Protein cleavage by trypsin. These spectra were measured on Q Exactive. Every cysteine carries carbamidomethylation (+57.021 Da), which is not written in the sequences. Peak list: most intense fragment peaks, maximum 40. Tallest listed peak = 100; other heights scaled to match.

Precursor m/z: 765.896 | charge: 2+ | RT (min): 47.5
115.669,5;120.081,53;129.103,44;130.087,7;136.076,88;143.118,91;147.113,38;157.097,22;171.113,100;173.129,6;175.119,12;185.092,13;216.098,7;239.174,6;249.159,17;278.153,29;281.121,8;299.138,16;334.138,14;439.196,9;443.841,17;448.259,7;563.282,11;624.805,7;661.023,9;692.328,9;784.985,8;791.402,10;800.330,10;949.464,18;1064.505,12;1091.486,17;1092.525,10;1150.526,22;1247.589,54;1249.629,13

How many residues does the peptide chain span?
It contains 15 residues.

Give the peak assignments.
147.113  y1 +K
278.153  y2 +M
448.259  y4 +AV
563.282  y5 +D
692.328  y6 +E
791.402  y7 +V
949.464  y9 +GT
1150.526  y11 +SN
1247.589  y12 +P
171.113  b2 +AV
129.103  y1-H2O
130.087  y1-NH3
143.118  a2
157.097  PS-CO internal
185.092  PS internal

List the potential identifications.
1. AVLPSNGTVEDAVMK	firm

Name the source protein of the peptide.
Ig-like domain-containing protein (FUT82_04270, A0AAE6IS66, Treponema phagedenis), residues 2915 to 2929; it is shared, with other genes numbering 1.